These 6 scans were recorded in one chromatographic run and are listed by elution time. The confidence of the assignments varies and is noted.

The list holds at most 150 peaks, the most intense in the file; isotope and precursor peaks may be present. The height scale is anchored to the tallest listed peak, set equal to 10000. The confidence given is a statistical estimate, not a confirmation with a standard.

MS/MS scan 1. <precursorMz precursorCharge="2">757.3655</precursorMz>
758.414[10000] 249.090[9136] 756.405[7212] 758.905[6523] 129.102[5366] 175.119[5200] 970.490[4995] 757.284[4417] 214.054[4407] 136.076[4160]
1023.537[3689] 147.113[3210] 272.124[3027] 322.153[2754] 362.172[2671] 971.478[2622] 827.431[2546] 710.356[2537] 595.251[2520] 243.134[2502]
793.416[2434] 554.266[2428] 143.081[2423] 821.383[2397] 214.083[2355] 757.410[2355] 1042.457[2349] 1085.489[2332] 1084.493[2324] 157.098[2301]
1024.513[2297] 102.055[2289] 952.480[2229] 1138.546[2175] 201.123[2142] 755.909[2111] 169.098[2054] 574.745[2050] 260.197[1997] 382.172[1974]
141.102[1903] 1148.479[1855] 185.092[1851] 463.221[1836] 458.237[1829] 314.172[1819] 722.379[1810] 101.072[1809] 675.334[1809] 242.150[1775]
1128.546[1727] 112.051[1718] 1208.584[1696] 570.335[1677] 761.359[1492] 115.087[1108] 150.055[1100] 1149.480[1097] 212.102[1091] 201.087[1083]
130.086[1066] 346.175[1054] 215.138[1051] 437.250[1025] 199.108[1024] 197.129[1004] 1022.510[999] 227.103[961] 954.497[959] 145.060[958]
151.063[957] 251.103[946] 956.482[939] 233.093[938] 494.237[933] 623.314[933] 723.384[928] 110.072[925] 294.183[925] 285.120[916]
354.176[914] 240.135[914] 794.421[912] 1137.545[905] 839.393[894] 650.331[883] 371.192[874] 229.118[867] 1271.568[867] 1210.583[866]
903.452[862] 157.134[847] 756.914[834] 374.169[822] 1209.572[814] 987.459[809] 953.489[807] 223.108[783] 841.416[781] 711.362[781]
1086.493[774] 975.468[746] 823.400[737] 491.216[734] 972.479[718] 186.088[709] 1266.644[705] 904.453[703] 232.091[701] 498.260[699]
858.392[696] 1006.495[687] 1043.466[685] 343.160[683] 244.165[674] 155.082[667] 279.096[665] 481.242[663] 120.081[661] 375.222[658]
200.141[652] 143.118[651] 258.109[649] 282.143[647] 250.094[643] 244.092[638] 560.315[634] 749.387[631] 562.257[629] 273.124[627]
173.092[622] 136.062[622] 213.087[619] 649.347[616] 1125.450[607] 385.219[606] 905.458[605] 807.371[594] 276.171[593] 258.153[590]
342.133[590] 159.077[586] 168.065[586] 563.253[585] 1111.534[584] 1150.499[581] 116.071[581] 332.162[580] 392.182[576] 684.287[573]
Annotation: 175.119 (y1), 136.076 (immonium Y), 793.416 (y7), 214.083 (b3-H2O), 1138.546 (y10 13C), 722.379 (y6), 101.072 (immonium Q), 1208.584 (y11), 437.250 (y3), 1022.510 (y9), 145.060 (b2), 623.314 (y5), 723.384 (y6 13C), 285.120 (b4-H2O), 794.421 (y7 13C), 1137.545 (y10), 903.452 (y8-H2O), 374.169 (b5), 904.453 (y8-H2O 13C), 232.091 (b3), 905.458 (y8-H2O 13C2)
Putative IDs:
#1 SGSAADTQAVADYVR picked at isotope +3 [0.90]
PTMs: none
Chemical formula: C62H99N19O25
Bonds covered: 10 of 14
Taxon: Chlorella vulgaris

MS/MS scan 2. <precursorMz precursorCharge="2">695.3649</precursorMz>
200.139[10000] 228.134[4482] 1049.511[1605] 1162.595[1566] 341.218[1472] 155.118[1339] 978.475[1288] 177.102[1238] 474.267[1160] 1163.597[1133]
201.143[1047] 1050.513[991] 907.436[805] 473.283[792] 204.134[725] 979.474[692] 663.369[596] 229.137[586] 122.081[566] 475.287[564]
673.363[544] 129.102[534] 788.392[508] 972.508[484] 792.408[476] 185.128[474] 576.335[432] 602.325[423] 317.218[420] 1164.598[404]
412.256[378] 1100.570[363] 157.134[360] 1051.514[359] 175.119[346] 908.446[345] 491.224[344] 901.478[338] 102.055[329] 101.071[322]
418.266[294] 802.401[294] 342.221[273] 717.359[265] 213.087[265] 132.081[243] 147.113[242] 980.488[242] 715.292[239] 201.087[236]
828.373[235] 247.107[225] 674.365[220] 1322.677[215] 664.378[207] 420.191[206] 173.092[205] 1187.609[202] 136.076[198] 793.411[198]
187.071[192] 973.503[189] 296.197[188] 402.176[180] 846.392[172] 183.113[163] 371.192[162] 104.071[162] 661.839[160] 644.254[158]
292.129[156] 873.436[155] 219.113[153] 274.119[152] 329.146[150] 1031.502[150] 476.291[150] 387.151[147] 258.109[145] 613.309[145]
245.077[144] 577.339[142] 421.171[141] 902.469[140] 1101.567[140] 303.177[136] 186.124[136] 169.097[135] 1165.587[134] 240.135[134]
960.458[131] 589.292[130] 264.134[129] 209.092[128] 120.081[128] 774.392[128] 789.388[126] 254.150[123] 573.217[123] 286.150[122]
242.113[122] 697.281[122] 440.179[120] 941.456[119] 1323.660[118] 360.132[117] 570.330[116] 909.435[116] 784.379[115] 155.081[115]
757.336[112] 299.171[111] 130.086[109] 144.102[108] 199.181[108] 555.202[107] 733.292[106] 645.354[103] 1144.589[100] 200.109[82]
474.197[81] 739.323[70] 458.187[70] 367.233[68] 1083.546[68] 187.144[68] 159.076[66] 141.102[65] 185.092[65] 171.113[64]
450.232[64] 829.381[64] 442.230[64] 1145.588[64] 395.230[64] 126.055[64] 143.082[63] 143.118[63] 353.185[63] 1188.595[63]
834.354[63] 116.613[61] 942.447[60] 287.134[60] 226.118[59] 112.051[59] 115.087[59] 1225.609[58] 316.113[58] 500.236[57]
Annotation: 200.139 (a2), 228.134 (b2), 1049.511 (y11), 1162.595 (y12), 341.218 (b3), 978.475 (y10), 1163.597 (y12 13C), 201.143 (a2 13C), 1050.513 (y11 13C), 907.436 (y9), 204.134 (y2), 979.474 (y10 13C), 663.369 (y7), 229.137 (b2 13C), 475.287 (y5), 129.102 (y1-H2O), 792.408 (y8), 185.128 (LA internal), 576.335 (y6), 317.218 (y3), 1164.598 (y12 13C2), 412.256 (b4), 157.134 (LA-CO internal), 1051.514 (y11 13C2), 908.446 (y9 13C), 102.055 (immonium E), 418.266 (y4), 342.221 (b3 13C), 147.113 (y1), 664.378 (y7 13C), 793.411 (y8 13C), 187.071 (AD internal), 371.192 (LAAD internal), 1031.502 (y11-H2O), 476.291 (y5 13C), 387.151 (AADE internal), 258.109 (AAD internal), 245.077 (DE internal), 577.339 (y6 13C), 186.124 (y2-H2O), 960.458 (y10-H2O), 774.392 (y8-H2O), 130.086 (y1-NH3), 645.354 (y7-H2O), 1144.589 (y12-H2O), 159.076 (TG internal), 171.113 (IG internal), 1145.588 (y12-H2O 13C), 143.082 (AA internal), 143.118 (IG-CO internal), 115.087 (AA-CO internal), 1225.609 (b13-H2O), 316.113 (ADE internal)
Putative IDs:
#1 [Carbamidomethyl]-GILAADESTGTIGK [0.70]

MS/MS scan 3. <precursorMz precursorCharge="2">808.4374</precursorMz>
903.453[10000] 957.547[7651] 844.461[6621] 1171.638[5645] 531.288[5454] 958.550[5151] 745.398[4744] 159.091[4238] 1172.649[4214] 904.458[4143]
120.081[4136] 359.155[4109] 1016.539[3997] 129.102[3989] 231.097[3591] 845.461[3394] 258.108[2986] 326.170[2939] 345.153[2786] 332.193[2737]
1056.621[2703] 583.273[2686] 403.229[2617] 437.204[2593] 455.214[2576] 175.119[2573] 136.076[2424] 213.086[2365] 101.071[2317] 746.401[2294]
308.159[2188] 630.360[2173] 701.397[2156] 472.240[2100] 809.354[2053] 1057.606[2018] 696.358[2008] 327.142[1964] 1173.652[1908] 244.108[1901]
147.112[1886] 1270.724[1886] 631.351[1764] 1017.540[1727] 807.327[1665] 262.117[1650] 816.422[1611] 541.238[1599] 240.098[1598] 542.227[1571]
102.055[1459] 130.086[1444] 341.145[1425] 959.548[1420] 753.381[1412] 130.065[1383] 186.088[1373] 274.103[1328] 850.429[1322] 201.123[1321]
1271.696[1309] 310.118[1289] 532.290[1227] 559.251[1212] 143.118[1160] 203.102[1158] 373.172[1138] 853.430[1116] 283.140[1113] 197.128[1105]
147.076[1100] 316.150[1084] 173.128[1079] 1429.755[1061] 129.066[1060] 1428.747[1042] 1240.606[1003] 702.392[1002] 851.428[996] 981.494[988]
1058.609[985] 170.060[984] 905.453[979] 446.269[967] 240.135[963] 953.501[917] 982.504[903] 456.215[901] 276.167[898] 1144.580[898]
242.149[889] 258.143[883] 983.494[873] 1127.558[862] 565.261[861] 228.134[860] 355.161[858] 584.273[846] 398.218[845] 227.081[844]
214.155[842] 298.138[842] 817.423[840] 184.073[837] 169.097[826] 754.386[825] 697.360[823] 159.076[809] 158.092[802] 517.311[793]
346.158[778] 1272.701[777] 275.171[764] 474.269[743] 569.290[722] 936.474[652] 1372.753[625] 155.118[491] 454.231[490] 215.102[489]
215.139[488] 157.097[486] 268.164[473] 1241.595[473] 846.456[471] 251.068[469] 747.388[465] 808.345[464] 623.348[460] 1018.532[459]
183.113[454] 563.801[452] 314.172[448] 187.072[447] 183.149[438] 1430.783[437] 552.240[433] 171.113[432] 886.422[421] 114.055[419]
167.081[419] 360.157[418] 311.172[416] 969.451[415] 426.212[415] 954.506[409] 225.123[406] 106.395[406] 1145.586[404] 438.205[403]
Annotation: 957.547 (y9), 844.461 (y8), 1171.638 (y11), 958.550 (y9 13C), 745.398 (y7), 159.091 (immonium W), 1172.649 (y11 13C), 845.461 (y8 13C), 345.153 (b3), 1056.621 (y10), 175.119 (y1), 746.401 (y7 13C), 327.142 (b3-H2O), 1173.652 (y11 13C2), 244.108 (b2), 1270.724 (y12), 631.351 (y6), 541.238 (b5-H2O), 959.548 (y9 13C2), 753.381 (b7-H2O), 559.251 (b5), 373.172 (GTVD internal), 316.150 (TVD internal), 446.269 (y4), 240.135 (GTV-H2O internal), 276.167 (y2), 242.149 (AGI internal), 258.143 (GTV internal), 298.138 (TVD-H2O internal), 754.386 (b7-H2O 13C), 158.092 (y1-NH3), 517.311 (y5), 346.158 (b3 13C), 314.172 (VDV internal), 426.212 (b4-H2O)
Putative IDs:
#1 WGTVDVLVNNAGITR picked at isotope +1 [0.99]
PTMs: none
Chemical formula: C71H115N21O22
Bonds covered: 12 of 14
Taxon: Chlorella vulgaris

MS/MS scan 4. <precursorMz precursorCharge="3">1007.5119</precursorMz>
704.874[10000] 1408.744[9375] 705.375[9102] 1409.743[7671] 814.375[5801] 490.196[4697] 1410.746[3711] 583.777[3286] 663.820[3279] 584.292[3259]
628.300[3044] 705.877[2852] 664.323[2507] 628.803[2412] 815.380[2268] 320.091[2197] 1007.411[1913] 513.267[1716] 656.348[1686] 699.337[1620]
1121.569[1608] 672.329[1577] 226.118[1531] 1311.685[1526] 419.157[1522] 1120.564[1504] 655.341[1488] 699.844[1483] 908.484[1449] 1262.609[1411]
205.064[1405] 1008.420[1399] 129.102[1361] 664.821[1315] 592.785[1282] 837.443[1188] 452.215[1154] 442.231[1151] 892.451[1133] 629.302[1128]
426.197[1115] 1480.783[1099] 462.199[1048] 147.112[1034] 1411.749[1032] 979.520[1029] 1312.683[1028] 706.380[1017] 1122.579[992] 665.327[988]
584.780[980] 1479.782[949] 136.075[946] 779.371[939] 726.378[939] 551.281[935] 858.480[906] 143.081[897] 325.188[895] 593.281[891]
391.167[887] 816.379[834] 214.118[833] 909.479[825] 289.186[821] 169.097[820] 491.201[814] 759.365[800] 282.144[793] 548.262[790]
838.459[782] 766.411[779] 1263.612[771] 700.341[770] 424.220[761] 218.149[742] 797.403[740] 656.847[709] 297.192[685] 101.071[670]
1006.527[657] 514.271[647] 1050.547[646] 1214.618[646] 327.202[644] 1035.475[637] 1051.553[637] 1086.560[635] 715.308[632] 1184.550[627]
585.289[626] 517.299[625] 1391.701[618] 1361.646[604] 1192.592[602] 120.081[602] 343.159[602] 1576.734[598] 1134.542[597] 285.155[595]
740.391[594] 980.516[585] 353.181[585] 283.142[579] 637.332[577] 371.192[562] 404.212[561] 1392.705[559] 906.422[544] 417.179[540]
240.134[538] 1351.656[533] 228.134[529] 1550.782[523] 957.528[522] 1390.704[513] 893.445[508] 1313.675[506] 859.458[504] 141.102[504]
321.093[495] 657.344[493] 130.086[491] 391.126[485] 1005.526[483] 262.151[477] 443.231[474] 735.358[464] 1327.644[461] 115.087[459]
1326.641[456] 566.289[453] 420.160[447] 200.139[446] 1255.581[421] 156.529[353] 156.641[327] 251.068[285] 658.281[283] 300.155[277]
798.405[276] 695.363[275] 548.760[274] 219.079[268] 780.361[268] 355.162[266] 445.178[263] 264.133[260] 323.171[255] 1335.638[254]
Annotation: 704.874 (y13++), 1408.744 (y13), 705.375 (y13++ 13C), 1409.743 (y13 13C), 814.375 (b9), 490.196 (b5), 1410.746 (y13 13C2), 705.877 (y13++ 13C2), 815.380 (b9 13C), 320.091 (b3), 513.267 (PTTAAA internal), 656.348 (y12++), 1121.569 (b13-CH4SO 13C), 226.118 (PQ internal), 1311.685 (y12), 419.157 (b4), 1120.564 (b13-CH4SO), 205.064 (b2), 129.102 (y1-H2O), 452.215 (PPQE internal), 442.231 (PTTAA internal), 426.197 (b5-CH4SO), 1480.783 (y14 13C), 462.199 (a5), 147.112 (y1), 1411.749 (y13 13C3), 1312.683 (y12 13C), 706.380 (y13++ 13C3), 1122.579 (b13-CH4SO 13C2), 665.327 (PPQEVN internal), 1479.782 (y14), 551.281 (PPQEV internal), 858.480 (y8), 143.081 (AA internal), 325.188 (PAGV internal), 816.379 (b9 13C2), 214.118 (VN internal), 289.186 (y3), 169.097 (AP internal), 491.201 (b5 13C), 282.144 (PTT-H2O internal), 218.149 (y2), 656.847 (y12++ 13C), 101.071 (immonium Q), 514.271 (PTTAAA internal 13C), 1214.618 (y11), 1086.560 (y10), 715.308 (b8), 1184.550 (b13), 517.299 (y5), 1391.701 (y13-NH3), 343.159 (EVN internal), 285.155 (AAAA internal), 740.391 (y14++), 371.192 (PTTA internal), 404.212 (y4), 1392.705 (y13-NH3 13C), 240.134 (APA internal), 228.134 (NI internal), 957.528 (y9), 141.102 (AP-CO internal), 321.093 (b3 13C), 657.344 (y12++ 13C2), 130.086 (y1-NH3), 443.231 (PTTAA internal 13C), 1327.644 (b15 13C), 115.087 (AA-CO internal), 1326.641 (b15), 420.160 (b4 13C), 200.139 (y2-H2O), 1255.581 (b14), 658.281 (b7), 300.155 (PTT internal), 355.162 (b4-CH4SO), 323.171 (PPQ internal)
Putative IDs:
#1 M[Oxidation]GDVAPAGVPTTAAAAAAAPPQEVNNILDAAK picked at isotope +2 [0.99]
PTMs: oxidation on M1
Chemical formula: C129H212N36O45S
Bonds covered: 22 of 31
Taxon: Chlorella vulgaris

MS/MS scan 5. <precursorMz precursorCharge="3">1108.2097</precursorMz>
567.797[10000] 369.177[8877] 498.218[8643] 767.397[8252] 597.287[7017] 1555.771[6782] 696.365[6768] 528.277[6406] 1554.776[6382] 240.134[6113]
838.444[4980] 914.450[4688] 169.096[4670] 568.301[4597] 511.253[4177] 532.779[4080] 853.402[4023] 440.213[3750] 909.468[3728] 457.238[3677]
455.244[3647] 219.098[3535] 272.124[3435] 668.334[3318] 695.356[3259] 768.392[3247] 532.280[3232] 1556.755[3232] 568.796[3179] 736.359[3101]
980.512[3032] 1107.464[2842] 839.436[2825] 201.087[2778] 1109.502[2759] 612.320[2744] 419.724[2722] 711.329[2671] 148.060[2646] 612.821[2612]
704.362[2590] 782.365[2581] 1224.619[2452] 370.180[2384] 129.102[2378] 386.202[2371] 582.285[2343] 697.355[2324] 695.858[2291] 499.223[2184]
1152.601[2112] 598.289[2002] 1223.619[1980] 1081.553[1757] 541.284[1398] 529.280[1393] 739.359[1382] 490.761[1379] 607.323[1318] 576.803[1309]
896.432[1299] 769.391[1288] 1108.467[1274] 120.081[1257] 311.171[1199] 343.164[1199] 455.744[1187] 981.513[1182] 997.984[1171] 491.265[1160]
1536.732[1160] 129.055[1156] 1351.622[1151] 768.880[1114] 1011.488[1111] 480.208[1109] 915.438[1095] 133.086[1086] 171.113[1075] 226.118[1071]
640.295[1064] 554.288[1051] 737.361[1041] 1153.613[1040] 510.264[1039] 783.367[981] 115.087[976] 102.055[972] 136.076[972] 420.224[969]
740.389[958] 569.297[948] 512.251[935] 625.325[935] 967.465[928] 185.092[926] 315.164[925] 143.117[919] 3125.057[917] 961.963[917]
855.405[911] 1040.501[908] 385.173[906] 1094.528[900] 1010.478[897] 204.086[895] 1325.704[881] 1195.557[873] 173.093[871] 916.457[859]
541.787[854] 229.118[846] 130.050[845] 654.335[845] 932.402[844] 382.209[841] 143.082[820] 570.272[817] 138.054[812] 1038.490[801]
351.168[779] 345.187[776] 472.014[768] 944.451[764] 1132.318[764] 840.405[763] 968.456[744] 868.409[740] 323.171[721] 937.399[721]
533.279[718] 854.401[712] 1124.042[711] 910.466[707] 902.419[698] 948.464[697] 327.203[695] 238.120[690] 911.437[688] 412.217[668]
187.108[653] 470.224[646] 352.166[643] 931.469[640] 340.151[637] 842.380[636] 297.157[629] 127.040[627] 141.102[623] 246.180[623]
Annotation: 567.797 (b14-H2O++), 369.177 (b4-NH3), 498.218 (PAAEE internal), 767.397 (b9), 597.287 (PAAEEV internal), 1555.771 (b18 13C), 696.365 (b8), 528.277 (b6), 1554.776 (b18), 240.134 (AAP internal), 838.444 (b10), 914.450 (y9), 169.096 (b2-NH3), 568.301 (b14-H2O++ 13C), 511.253 (b6-NH3), 532.779 (b13-NH3++), 440.213 (b5-NH3), 909.468 (b11), 457.238 (b5), 455.244 (b11++), 219.098 (y2), 272.124 (EAA internal), 532.280 (b13-H2O++), 980.512 (b12), 201.087 (y2-H2O), 612.320 (b15++), 419.724 (b10++), 148.060 (y1), 612.821 (b15++ 13C), 704.362 (b17-H2O++), 1224.619 (b15 13C), 370.180 (b4-NH3 13C), 386.202 (b4), 499.223 (PAAEE internal 13C), 1152.601 (b14), 598.289 (PAAEEV internal 13C), 1223.619 (b15), 1081.553 (b13), 541.284 (b13++), 529.280 (b6 13C), 490.761 (b12++), 607.323 (b7-H2O), 576.803 (b14++), 896.432 (y9-H2O), 311.171 (AAAP internal), 455.744 (b11++ 13C), 981.513 (b12 13C), 491.265 (b12++ 13C), 1536.732 (b18-H2O), 768.880 (b18-H2O++), 171.113 (VA internal), 1153.613 (b14 13C), 510.264 (b6-H2O), 115.087 (AA-CO internal), 102.055 (immonium E), 420.224 (b10++ 13C), 625.325 (b7), 967.465 (y10-H2O), 185.092 (b4-NH3++), 315.164 (b3), 143.117 (VA-CO internal), 961.963 (b22++), 1195.557 (b28-NH3++), 173.093 (AT internal), 541.787 (b13++ 13C), 229.118 (EV internal), 130.050 (y1-H2O), 654.335 (b16-NH3++), 382.209 (PAAAA internal), 143.082 (AA internal), 1038.490 (y11-H2O), 533.279 (b13-NH3++ 13C), 1124.042 (b26-H2O++), 910.466 (b11 13C), 297.157 (b3-H2O)
Putative IDs:
#1 KGEAAAPAAAAATAATTEPAAEAAAEAAPAAEEVVAE picked at isotope +2 [0.99]
PTMs: none
Chemical formula: C140H226N38O55
Bonds covered: 18 of 36
Taxon: Chlorella vulgaris

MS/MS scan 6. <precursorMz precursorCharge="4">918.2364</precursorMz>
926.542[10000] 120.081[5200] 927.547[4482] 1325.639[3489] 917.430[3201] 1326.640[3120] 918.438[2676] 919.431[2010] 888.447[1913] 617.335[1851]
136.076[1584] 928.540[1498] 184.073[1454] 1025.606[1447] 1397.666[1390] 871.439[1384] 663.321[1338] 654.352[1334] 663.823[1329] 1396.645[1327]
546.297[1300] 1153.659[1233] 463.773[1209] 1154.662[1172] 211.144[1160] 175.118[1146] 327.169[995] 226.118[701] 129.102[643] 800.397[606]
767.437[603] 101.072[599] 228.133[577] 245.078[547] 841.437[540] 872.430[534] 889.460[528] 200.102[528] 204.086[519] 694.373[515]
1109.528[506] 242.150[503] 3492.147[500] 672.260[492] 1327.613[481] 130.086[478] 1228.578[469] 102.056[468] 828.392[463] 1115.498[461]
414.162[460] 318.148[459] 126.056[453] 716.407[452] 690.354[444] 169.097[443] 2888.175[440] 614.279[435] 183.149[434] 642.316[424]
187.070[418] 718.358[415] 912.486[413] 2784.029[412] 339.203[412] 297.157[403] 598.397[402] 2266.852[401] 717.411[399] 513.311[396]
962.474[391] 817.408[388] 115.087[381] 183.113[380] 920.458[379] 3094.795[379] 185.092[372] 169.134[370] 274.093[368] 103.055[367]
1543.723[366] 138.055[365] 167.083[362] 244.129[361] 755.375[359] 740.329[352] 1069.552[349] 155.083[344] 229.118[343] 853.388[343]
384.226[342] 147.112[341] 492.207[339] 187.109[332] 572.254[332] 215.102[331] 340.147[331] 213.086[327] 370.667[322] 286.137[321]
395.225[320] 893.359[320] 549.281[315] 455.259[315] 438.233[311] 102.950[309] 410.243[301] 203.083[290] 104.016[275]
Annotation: 926.542 (y9), 120.081 (immonium F), 927.547 (y9 13C), 888.447 (b9), 617.335 (y6), 1025.606 (y10), 871.439 (b9-NH3), 546.297 (y5), 1153.659 (y11), 463.773 (y9++), 1154.662 (y11 13C), 175.118 (y1), 800.397 (b8-NH3), 101.072 (immonium Q), 228.133 (GGI internal), 102.056 (immonium E), 716.407 (y7), 690.354 (a7), 718.358 (b7), 297.157 (APQ internal), 717.411 (y7 13C), 513.311 (y10++), 817.408 (b8), 455.259 (y9-NH3++)
Putative IDs:
#1 FTNQGGIVAPQTSVEDLDELSSLLQVPLVAGTVNR picked at isotope +2 [0.90]
PTMs: none
Chemical formula: C160H263N43O55
Bonds covered: 10 of 34
Taxon: Chlorella vulgaris

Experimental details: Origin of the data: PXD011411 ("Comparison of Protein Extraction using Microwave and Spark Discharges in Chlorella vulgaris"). The biological material was derived from Chlorella vulgaris. The study compares protein extraction from the green alga Chlorella vulgaris by classical microwave treatment and by a self-developed spark discharge (plasma), and looks at protein modifications to judge which method is gentler. Proteins were recovered from the supernatant and the pellet, processed either directly after treatment or after 2 h incubation on ice. The sample: material: whole cells; treatment: spark discharge; extract: pellet; time: directly processed. Digest: trypsin. Mass spectrometer: Q Exactive. Fragmentation method: HCD.